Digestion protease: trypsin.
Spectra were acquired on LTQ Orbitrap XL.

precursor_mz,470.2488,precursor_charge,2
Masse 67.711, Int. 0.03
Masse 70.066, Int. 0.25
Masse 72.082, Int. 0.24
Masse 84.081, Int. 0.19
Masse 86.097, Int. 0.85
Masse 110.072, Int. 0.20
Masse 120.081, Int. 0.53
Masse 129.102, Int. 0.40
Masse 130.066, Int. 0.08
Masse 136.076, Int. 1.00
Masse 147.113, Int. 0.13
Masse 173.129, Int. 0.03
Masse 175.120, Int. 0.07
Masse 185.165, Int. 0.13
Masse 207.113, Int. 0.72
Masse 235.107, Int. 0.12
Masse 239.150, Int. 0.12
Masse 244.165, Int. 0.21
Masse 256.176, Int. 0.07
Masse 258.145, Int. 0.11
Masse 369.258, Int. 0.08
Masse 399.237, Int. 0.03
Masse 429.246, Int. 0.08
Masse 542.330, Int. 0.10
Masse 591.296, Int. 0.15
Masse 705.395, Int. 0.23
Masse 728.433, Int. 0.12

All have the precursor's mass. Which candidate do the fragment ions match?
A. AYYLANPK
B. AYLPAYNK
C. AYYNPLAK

Which one? A, AYYLANPK. b and y ions with a match: 6 for A, 3 for B and 4 for C.

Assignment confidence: very high
Ions assigned: 147.113 -> y1, 244.165 -> y2, 429.246 -> y4, 542.330 -> y5, 705.395 -> y6, 235.107 -> b2, 129.102 -> y1-H2O, 207.113 -> a2, 70.066 -> imm(P), 84.081 -> imm(K-NH3), 86.097 -> imm(L/I), 136.076 -> imm(Y)